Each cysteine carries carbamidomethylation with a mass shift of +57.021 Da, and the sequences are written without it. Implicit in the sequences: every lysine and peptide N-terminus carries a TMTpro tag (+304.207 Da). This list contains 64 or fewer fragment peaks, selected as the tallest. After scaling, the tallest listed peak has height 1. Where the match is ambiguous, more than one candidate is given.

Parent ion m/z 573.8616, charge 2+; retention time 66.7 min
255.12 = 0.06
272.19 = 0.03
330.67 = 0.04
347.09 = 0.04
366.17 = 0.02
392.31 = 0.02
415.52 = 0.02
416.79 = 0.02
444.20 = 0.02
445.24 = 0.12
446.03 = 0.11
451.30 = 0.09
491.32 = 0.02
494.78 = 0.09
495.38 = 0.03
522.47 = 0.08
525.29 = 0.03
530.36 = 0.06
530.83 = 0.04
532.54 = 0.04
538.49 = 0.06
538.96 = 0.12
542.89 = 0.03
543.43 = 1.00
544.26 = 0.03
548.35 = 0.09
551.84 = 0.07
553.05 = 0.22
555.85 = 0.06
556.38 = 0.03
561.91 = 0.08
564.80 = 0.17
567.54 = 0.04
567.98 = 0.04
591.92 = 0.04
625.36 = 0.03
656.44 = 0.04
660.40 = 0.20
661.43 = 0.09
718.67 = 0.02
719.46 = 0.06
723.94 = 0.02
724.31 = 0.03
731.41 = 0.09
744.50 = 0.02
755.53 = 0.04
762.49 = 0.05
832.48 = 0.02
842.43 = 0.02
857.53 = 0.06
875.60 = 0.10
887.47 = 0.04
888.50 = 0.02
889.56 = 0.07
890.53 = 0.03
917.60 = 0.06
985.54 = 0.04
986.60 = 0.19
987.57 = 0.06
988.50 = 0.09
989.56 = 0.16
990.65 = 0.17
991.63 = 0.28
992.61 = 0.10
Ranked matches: {"SVGITLPR": "strong"}
Molecular formula: C45[13C]7H92N12[15N]2O14 | Calculated monoisotopic mass: 1145.7093 Da | Precursor error: -0.6 ppm | Cleavages seen: 5 of 7 | Protein: Putative secreted transglycosylase (KY5_3820c, A0A291QB95) | Residues: 243-250 | Species: Streptomyces formicae | Neutral mass: 1145.709 Da | Stretches of unproven order: I4-T5, P7-R8
Peak assignments: 272.19 [y2], 656.44 [y6], 755.53 [y7], 392.31 [b1], 491.32 [b2], 548.35 [b3], 762.49 [b5], 875.60 [b6], 255.12 [y2-NH3], 530.36 [b3-H2O], 744.50 [b5-H2O], 857.53 [b6-H2O], 564.80 [p-H2O++]

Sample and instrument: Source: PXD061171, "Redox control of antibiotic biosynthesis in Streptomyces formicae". Source species: Streptomyces formicae. Experimental condition: material: whole-cell biomass; medium: SFM agar; time: 5 days growth. The protease here was trypsin. Mass spectrometer Orbitrap Eclipse, fragmentation CID. The fragment scans are low resolution (about ±0.5 m/z).